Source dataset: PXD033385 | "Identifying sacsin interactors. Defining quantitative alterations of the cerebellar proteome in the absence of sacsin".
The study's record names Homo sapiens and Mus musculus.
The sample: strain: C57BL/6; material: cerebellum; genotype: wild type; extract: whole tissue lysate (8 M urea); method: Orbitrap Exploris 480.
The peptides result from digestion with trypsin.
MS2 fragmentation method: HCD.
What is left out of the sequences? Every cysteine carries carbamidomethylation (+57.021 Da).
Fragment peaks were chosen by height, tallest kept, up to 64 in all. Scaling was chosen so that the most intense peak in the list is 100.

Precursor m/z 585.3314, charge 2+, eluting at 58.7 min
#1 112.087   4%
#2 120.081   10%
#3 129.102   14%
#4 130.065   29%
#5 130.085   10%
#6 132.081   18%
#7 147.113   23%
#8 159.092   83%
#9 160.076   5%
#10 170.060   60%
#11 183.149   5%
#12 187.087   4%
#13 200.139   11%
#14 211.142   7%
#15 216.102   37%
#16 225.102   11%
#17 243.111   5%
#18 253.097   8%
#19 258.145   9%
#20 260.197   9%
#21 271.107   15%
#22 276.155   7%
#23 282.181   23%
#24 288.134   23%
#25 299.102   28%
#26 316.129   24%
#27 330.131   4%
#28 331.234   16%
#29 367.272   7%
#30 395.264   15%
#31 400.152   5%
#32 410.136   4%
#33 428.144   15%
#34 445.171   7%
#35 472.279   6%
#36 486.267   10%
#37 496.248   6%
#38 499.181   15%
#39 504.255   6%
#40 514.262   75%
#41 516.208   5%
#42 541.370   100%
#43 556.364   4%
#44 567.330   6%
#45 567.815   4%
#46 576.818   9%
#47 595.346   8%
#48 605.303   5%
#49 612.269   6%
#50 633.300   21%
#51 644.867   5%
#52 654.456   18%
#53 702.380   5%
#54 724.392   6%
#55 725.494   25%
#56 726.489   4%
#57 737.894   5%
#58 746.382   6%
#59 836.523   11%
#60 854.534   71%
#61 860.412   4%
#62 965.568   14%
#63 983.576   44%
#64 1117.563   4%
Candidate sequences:
1) WEEAIPLALK [99%]
Matched intensity: 53%; From protein: Leukotriene A-4 hydrolase (Lta4h, P24527); Residues: 548-557; Taxon: Mus musculus; Neutral mass: 1168.648 Da
Interpreted peaks: y1 at 147.113 | y2 at 260.197 | y3 at 331.234 | y5 at 541.370 | y6 at 654.456 | y7 at 725.494 | y8 at 854.534 | y9 at 983.576 | b2 at 316.129 | b3 at 445.171 | b4 at 516.208 | y1-H2O at 129.102 | y1-NH3 at 130.085 | y8-H2O at 836.523 | y9-H2O at 965.568 | a2 at 288.134 | prec-NH3^2+ at 576.818 | internal-IP-CO at 183.149 | internal-IP at 211.142 | internal-AIP at 282.181 | internal-EEA at 330.131 | internal-AIPL at 395.264 | imm. W at 159.092